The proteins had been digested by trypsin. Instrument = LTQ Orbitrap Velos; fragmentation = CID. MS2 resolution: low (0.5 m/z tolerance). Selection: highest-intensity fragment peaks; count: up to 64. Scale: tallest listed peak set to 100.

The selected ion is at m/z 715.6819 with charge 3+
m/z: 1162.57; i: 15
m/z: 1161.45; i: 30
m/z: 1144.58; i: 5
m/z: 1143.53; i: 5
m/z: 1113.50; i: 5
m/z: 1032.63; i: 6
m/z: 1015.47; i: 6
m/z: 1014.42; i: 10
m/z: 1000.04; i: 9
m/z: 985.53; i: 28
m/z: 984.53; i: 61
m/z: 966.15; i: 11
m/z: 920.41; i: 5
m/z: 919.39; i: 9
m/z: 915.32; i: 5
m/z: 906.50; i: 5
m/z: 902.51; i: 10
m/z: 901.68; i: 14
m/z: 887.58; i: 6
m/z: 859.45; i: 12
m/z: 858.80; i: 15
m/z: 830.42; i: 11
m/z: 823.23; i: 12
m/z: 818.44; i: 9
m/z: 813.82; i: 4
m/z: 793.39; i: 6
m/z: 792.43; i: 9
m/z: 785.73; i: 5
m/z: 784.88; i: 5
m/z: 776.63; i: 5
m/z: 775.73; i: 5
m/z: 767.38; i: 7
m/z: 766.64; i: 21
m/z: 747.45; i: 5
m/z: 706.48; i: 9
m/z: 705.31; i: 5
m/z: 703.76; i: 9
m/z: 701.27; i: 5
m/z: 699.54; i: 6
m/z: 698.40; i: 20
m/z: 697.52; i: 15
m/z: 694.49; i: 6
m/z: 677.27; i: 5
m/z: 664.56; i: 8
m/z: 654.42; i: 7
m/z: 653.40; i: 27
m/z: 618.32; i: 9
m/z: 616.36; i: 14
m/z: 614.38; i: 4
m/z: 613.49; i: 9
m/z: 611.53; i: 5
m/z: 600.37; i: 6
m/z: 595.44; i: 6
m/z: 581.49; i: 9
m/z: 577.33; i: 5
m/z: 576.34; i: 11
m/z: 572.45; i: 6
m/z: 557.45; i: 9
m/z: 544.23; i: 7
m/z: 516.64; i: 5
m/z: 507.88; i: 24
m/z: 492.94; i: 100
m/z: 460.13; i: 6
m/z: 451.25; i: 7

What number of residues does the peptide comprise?
19 residues long.

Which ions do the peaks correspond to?
y3 = 451.25, y5 = 595.44, y10 = 1113.50, y10(2+) = 557.45, y17(2+) = 966.15, b6 = 701.27, b8 = 919.39, b9 = 1032.63, y6-H2O = 705.31, b9-H2O = 1014.42, b9-H2O(2+) = 507.88, b12-H2O(2+) = 653.40, b8 M+1 = 920.41

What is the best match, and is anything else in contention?
* DVVSWNAM[Oxidation]IAGYVQSGRFE [85%]

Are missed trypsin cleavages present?
Cleavage was missed after R17, for a total of 1.

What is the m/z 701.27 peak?
Peak m/z 701.27 -> b6: the first 6 residues (DVVSWN), charge 1+.

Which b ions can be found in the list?
b6, b8 and b9.